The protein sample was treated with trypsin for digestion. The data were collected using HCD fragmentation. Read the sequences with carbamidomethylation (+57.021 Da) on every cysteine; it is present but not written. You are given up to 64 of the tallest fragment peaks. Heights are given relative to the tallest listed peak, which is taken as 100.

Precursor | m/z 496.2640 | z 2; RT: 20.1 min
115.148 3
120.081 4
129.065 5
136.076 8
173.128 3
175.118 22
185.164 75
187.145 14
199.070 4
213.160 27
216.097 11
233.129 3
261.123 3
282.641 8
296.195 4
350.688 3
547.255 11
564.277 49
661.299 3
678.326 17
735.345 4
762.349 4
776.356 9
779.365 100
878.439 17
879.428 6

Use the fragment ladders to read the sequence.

With a charge of 2+, the precursor at m/z 496.2640 amounts to 990.513 Da as a neutral molecule.

The y series is read from the C-terminus and starts from water plus a proton (19.018):
y1 175.118: +156.100 = R
y(n) 564.277: +389.159 = an unassigned stretch
y(n) 678.326: +114.049 = N
y(n) 779.365: +101.039 = T
y(n) 878.439: +99.074 = V
From the last y ion to the intact peptide (MH+): 113.08 = L/I

Together the steps give LVTN{389.159}R, with each open stretch written as its mass. Any L could be I.

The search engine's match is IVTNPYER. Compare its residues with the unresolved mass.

389.159 Da is PYE, whose residues add up to 389.159.
Its calculated mass is 990.513 Da, and the precursor gives 990.513.

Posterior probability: 99%
Ion assignments: {"175.118": "y1", "564.277": "y4", "282.641": "y4²⁺", "678.326": "y5", "779.365": "y6", "878.439": "y7", "213.160": "b2", "547.255": "y4-NH3", "661.299": "y5-NH3", "762.349": "y6-NH3", "296.195": "b3-H2O", "185.164": "a2", "216.097": "internal TN", "233.129": "internal PY-CO", "261.123": "internal PY", "136.076": "immonium Y", "879.428": "y7 M+1"}